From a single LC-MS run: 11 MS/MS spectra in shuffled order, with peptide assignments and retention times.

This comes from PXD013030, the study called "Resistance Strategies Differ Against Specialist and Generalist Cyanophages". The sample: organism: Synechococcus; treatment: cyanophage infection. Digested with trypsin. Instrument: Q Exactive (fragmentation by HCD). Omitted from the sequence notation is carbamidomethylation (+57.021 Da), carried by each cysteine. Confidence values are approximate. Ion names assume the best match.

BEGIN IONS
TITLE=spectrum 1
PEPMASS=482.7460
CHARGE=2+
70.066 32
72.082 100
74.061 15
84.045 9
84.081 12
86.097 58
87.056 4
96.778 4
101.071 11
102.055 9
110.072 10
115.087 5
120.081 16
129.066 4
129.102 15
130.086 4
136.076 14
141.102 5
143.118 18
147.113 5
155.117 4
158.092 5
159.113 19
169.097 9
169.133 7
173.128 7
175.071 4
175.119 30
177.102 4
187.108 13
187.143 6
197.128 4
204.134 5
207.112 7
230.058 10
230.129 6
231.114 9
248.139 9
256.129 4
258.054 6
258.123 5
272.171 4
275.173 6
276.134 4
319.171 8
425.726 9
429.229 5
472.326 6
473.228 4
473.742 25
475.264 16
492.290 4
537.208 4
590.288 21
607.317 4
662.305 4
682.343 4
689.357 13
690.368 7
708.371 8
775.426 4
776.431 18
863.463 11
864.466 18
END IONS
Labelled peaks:
175.119	y1
319.171	y3
475.264	y5
590.288	y6
689.357	y7
276.134	b2
158.092	y1-NH3
258.123	b2-H2O
101.071	a1
248.139	a2
473.742	p-H2O 2+
72.082	imm(V)
84.045	imm(Q-NH3)
120.081	imm(F)
Call: QFVDGVSGR
How sure: 99%
Could also be: n/a
Recorded at 75.1 min

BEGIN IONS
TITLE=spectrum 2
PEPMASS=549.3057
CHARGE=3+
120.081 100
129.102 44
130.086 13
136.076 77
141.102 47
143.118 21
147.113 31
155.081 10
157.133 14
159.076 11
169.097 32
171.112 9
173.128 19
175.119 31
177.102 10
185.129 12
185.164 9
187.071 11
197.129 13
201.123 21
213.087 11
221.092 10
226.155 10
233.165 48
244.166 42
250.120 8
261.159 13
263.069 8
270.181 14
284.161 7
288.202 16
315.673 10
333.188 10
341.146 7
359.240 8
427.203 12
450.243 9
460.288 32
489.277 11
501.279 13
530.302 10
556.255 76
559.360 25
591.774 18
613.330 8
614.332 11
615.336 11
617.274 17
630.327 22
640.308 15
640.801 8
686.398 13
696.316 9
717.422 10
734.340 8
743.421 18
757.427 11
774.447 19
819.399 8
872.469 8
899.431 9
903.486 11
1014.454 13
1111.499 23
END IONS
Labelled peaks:
175.119	y1
288.202	y2
359.240	y3
460.288	y4
559.360	y5
717.422	y7
774.447	y8
903.486	y9
315.673	b6 2+
743.421	b7
872.469	b8
757.427	y8-NH3
120.081	b2-NH3 2+
Call: RVLM[+15.9949]GGLEGSAVTAIR
How sure: 99%
Could also be: n/a
Recorded at 118.1 min

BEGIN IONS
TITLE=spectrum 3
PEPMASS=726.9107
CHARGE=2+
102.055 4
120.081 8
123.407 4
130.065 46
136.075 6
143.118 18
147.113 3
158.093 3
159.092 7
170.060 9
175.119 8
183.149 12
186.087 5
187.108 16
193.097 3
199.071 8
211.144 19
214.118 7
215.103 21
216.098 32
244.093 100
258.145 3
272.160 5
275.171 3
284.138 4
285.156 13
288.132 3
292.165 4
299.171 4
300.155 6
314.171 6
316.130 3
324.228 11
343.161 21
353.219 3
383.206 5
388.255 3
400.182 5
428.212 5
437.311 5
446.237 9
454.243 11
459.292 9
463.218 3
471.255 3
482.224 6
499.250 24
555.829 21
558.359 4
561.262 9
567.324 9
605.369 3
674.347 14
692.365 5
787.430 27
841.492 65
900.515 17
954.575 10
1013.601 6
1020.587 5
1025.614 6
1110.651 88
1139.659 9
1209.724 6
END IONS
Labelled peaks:
147.113	y1
275.171	y2
388.255	y3
459.292	y4
558.359	y5
841.492	y7
954.575	y8
1025.614	y9
1139.659	y10
215.103	b2
314.171	b3
428.212	b4
499.250	b5
258.145	y2-NH3
482.224	b5-NH3
692.365	b7-NH3
187.108	a2
471.255	a5
285.156	VNA internal
299.171	NAI internal
383.206	PWV internal
454.243	PWVA internal
567.324	PWVAI internal
159.092	imm(W)
Call: DVVNAIPWVAIQK
How sure: 90%
Could also be: n/a
Recorded at 190.9 min

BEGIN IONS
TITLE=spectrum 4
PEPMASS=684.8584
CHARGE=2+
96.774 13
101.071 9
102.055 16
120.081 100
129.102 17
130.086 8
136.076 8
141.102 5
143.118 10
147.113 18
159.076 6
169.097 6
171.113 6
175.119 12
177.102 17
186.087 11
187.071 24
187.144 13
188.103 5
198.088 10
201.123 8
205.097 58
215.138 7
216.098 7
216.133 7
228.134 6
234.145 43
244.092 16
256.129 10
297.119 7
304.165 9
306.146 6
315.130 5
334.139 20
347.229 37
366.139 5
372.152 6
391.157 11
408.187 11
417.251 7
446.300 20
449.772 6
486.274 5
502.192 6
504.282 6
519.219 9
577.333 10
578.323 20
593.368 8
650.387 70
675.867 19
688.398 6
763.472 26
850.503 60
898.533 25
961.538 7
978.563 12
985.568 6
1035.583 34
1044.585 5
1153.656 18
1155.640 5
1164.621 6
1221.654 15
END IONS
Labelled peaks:
147.113	y1
234.145	y2
347.229	y3
446.300	y4
593.368	y5
650.387	y6
763.472	y7
850.503	y8
978.563	y9
1035.583	y10
1164.621	y11
1221.654	y12
205.097	b2
334.139	b3
391.157	b4
519.219	b5
129.102	y1-H2O
130.086	y1-NH3
216.133	y2-H2O
961.538	y9-NH3
502.192	b5-NH3
177.102	a2
306.146	a3
143.118	IG-CO internal
159.076	GE-CO internal
171.113	IG internal
186.087	GQ internal
187.071	GE internal
188.103	QS-CO internal
198.088	QS-H2O internal
201.123	SI internal
216.098	QS internal
244.092	GEG internal
297.119	EGQ-H2O internal
304.165	GFV internal
315.130	EGQ internal
372.152	GEGQ internal
417.251	IGFV internal
101.071	imm(Q)
102.055	imm(E)
120.081	imm(F)
Call: FGEGQSIGFVLSK
How sure: 90%
Could also be: n/a
Recorded at 157.2 min

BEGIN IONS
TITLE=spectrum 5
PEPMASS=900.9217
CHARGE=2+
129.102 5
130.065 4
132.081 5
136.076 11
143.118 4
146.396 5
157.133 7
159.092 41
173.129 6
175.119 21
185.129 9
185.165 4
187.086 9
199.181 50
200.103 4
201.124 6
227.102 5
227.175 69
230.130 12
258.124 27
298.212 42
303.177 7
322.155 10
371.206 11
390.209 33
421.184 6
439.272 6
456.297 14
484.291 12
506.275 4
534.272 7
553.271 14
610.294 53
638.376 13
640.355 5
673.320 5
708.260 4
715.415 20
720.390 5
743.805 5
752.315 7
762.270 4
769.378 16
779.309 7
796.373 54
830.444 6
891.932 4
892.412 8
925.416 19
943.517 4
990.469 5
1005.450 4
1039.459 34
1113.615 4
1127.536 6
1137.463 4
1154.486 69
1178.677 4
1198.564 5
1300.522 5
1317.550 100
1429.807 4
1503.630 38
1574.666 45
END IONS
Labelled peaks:
175.119	y1
303.177	y2
390.209	y3
553.271	y4
610.294	y5
796.373	y6
925.416	y7
1039.459	y8
1154.486	y9
1317.550	y10
1503.630	y11
752.315	y11 2+
1574.666	y12
227.175	b2
298.212	b3
484.291	b4
1137.463	y9-NH3
1300.522	y10-NH3
743.805	y11-NH3 2+
199.181	a2
456.297	a4
892.412	p-NH3 2+
157.133	LA-CO internal
185.129	LA internal
230.130	AW-CO internal
258.124	AW internal
371.206	LAW internal
421.184	AWY internal
534.272	LAWY internal
136.076	imm(Y)
159.092	imm(W)
Call: ILAWYDNEWGYSQR
How sure: 99%
Could also be: n/a
Recorded at 180.4 min

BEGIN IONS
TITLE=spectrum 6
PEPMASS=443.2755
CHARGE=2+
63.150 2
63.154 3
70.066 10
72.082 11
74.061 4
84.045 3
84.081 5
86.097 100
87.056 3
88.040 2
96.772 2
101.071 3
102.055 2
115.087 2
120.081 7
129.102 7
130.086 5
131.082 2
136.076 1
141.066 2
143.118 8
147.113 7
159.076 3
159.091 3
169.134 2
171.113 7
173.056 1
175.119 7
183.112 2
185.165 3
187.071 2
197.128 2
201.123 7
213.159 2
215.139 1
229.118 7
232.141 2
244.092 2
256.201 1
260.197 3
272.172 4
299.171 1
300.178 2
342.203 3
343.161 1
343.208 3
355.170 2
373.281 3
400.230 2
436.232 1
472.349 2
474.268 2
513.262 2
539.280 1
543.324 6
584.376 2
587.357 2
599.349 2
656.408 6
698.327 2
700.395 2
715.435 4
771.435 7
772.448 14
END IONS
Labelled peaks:
147.113	y1
260.197	y2
373.281	y3
472.349	y4
715.435	y6
772.448	y7
171.113	b2
513.262	b5
129.102	y1-H2O
130.086	y1-NH3
143.118	a2
185.165	VL-CO internal
201.123	EV-CO internal
213.159	VL internal
229.118	EV internal
244.092	NE internal
342.203	EVL internal
343.161	NEV internal
72.082	imm(V)
84.045	imm(E-H2O)
84.081	imm(K-NH3)
86.097	imm(L/I)
87.056	imm(N)
102.055	imm(E)
Call: LGNEVLLK
How sure: 99%
Could also be: n/a
Recorded at 97.9 min

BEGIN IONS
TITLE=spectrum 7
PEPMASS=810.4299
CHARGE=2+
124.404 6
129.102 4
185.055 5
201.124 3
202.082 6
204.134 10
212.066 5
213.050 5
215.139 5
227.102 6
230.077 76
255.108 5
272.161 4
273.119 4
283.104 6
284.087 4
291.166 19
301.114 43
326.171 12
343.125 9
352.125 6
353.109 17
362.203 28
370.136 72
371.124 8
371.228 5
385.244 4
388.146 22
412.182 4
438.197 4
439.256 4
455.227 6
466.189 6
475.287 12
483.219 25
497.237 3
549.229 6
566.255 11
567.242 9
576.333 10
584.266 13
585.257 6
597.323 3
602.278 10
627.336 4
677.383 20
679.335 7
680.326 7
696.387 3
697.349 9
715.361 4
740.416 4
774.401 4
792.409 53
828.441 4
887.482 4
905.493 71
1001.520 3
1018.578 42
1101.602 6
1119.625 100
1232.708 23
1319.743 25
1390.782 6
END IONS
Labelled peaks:
204.134	y2
291.166	y3
362.203	y4
475.287	y5
576.333	y6
677.383	y7
792.409	y8
905.493	y9
1018.578	y10
1119.625	y11
1232.708	y12
1319.743	y13
1390.782	y14
230.077	b2
301.114	b3
388.146	b4
602.278	b6
715.361	b7
828.441	b8
129.102	y1-H2O
774.401	y8-H2O
887.482	y9-H2O
212.066	b2-H2O
213.050	b2-NH3
283.104	b3-H2O
284.087	b3-NH3
370.136	b4-H2O
483.219	b5-H2O
584.266	b6-H2O
585.257	b6-NH3
697.349	b7-H2O
202.082	a2
273.119	a3
201.124	SI internal
215.139	IT internal
272.161	ASI internal
Call: DNASITLLDTTIASGK
How sure: 99%
Could also be: n/a
Recorded at 174.3 min

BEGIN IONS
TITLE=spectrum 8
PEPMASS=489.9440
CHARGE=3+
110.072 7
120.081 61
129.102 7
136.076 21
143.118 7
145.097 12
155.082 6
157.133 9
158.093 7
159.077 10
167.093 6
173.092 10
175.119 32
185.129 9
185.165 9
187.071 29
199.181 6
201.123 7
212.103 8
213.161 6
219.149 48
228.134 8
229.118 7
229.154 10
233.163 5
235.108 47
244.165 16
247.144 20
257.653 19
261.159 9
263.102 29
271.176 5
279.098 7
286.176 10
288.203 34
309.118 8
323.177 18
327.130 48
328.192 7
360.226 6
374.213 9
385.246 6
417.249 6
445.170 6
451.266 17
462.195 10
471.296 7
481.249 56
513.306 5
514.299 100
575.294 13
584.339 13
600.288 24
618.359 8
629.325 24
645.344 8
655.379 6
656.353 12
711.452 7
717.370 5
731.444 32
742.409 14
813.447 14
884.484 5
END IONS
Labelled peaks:
175.119	y1
288.203	y2
417.249	y3
514.299	y4
257.653	y4 2+
629.325	y5
742.409	y6
813.447	y7
884.484	y8
173.092	b2
286.176	b3
385.246	b4
513.306	b5
584.339	b6
655.379	b7
158.093	y1-NH3
271.176	y2-NH3
155.082	b2-H2O
145.097	a2
Call: TALVQAAALDPELR
How sure: 99%
Could also be: n/a
Another precursor seems to contribute: FVLFVQPK, 2+, precursor 489.30. Ions: y2 244.165, b2 247.144, b3 360.226, y4 471.296, y5 618.359, y6 731.444
Recorded at 154.6 min

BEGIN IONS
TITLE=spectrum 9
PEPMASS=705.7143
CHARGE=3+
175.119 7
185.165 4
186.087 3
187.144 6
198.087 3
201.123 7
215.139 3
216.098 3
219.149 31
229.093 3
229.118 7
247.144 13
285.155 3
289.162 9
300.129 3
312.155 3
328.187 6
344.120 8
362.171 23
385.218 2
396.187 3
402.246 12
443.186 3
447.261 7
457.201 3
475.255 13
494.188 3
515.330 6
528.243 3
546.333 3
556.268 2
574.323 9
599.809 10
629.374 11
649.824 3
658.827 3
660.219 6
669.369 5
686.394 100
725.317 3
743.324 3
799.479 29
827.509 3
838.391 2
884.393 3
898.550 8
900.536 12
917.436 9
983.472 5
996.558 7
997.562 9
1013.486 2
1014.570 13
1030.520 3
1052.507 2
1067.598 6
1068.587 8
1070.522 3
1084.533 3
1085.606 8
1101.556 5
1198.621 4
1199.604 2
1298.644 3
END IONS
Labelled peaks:
175.119	y1
289.162	y2
402.246	y3
515.330	y4
629.374	y5
686.394	y6
799.479	y7
1014.570	y9
1085.606	y10
247.144	b2
362.171	b3
475.255	b4
574.323	b5
917.436	b8
1030.520	b9
1101.556	b10
385.218	y3-NH3
669.369	y6-NH3
996.558	y9-H2O
1067.598	y10-H2O
1068.587	y10-NH3
1013.486	b9-NH3
1084.533	b10-NH3
1298.644	b12-H2O
219.149	a2
447.261	a4
186.087	AN internal
187.144	TI-CO internal
198.087	NT-H2O internal
201.123	DL-CO internal
215.139	TI internal
216.098	NT internal
229.093	NN internal
229.118	DL internal
285.155	IGN internal
328.187	VDL internal
344.120	NND internal
443.186	VNND internal
457.201	NNDL internal
Call: FVDLVNNDLANTIGNLLNR
How sure: 99%
Could also be: n/a
Recorded at 225.5 min

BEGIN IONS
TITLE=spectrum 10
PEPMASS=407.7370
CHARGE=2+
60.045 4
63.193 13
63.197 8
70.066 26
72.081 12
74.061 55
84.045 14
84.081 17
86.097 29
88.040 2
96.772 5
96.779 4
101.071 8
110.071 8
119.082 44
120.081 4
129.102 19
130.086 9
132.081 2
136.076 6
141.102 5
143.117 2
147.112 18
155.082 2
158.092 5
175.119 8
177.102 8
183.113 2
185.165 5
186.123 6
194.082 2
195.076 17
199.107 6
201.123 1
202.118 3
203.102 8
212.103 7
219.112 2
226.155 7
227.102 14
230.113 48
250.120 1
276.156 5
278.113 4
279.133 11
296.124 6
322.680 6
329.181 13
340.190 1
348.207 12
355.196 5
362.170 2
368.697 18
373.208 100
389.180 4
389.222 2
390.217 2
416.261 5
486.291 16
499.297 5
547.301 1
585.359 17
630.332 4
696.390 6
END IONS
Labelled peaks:
147.112	y1
276.156	y2
373.208	y3
486.291	y4
585.359	y5
230.113	b2
329.181	b3
129.102	y1-H2O
130.086	y1-NH3
355.196	y3-H2O
696.390	y6-NH3
348.207	y6-H2O 2+
212.103	b2-H2O
74.061	a1
202.118	a2
199.107	PE-CO internal
227.102	PE internal
70.066	imm(P)
72.081	imm(V)
84.045	imm(E-H2O)
84.081	imm(K-NH3)
86.097	imm(L/I)
101.071	imm(Q)
Call: TQVIPEK
How sure: 99%
Could also be: n/a
Recorded at 56.0 min

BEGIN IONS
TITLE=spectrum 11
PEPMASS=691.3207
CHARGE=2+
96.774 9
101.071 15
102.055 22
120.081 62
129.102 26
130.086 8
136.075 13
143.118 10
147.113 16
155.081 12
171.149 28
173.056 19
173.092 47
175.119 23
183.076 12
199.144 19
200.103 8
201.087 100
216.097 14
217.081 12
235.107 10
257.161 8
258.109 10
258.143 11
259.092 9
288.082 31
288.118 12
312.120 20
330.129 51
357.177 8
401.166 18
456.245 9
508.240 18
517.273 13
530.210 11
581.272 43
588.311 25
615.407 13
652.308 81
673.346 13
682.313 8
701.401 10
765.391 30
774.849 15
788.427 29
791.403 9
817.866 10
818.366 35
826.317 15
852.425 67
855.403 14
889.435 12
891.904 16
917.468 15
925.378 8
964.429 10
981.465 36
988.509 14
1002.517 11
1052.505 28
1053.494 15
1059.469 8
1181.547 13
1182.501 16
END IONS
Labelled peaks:
175.119	y1
581.272	y5
652.308	y6
765.391	y7
852.425	y8
981.465	y9
1052.505	y10
1181.547	y11
201.087	b2
330.129	b3
401.166	b4
530.210	b5
517.273	y5-CH4SO
588.311	y6-CH4SO
788.427	y8-CH4SO
917.468	y9-CH4SO
988.509	y10-CH4SO
183.076	b2-H2O
312.120	b3-H2O
173.092	a2
682.313	p-H2O 2+
217.081	ES internal
259.092	EE internal
288.118	AES internal
102.055	imm(E)
Call: AEEAESLASM[+15.9949]TAR
How sure: 90%
Could also be: n/a
Recorded at 80.2 min